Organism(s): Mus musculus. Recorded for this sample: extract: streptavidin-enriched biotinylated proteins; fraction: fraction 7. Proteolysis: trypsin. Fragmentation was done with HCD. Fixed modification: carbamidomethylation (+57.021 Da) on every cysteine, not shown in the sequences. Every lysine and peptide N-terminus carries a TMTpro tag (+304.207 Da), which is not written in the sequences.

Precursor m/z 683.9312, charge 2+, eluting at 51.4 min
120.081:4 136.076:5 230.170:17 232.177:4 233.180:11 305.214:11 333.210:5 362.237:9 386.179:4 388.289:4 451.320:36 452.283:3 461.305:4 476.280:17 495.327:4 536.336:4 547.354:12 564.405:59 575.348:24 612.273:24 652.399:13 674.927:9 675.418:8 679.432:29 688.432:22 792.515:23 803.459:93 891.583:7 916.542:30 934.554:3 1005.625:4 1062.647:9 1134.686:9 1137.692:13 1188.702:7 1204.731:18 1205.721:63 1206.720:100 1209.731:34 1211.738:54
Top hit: GNVLDIK
Reliability: very strong, 99%
Alternative assignments: none in contention
Modified residues: only the fixed ones
Elemental formula: C49[13C]14H109N11[15N]4O17
Monoisotopic mass: 1365.8477 Da
Intensity explained: 49%
Precursor neutral mass: 1365.848 Da
Order not fixed by the main ion series: none
Peak annotations:
- tag ion, 305.21
- b1+, 362.24
- y1+, 451.32
- b2+, 476.28
- a3+, 547.35
- y2+, 564.41
- b3+, 575.35
- precursor-H2O++, 674.93
- precursor-NH3++, 675.42
- y3+, 679.43
- b4+, 688.43
- y4+, 792.52
- b5+, 803.46
- y5+, 891.58
- b6+, 916.54
- y6+, 1005.63